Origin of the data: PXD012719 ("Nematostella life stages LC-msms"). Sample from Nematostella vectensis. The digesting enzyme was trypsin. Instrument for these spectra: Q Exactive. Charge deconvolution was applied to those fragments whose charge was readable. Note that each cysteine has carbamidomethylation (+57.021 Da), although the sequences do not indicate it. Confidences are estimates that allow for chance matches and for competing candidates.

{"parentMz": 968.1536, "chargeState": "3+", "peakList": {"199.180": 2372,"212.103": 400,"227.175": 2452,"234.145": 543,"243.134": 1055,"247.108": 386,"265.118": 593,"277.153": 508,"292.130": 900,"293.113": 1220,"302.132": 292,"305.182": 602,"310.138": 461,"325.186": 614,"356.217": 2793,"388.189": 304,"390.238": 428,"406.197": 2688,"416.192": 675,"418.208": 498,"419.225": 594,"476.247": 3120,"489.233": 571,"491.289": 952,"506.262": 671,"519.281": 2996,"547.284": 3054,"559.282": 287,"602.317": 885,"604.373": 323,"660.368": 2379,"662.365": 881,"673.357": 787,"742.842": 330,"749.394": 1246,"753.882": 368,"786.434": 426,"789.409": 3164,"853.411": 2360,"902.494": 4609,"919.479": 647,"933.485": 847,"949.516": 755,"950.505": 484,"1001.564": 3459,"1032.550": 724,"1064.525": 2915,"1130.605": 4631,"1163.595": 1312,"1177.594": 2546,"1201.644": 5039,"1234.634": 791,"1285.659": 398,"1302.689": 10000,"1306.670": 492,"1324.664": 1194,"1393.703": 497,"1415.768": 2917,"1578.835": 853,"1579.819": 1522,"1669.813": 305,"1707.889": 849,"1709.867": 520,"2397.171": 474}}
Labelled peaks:
ion	m/z
y2-H2O	292.130
y2-NH3	293.113
y2	310.138
internal LPN	325.186
y4-NH3	489.233
y4	506.262
y5	662.365
y6	749.394
b8	853.411
y8	949.516
b10	1064.525
y20++	1130.605
y10	1163.595
b11	1177.594
y11	1234.634
b12-H2O	1306.670
b12	1324.664
y25-NH3++	1393.703
b22	2397.171
Candidate peptides:
1. VPEEMGPLPNLFCIAAVDSLSRPVQY 90%
Modifications: only the fixed ones; Monoisotopic mass: 2901.4405 Da; Backbone bonds with an ion: 12 of 25; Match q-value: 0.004; Order not fixed by the main ion series: V1-G6, P7-L8, P9-N10, C13-A15, V17-D18, S19-L20, P23-V24, Q25-Y26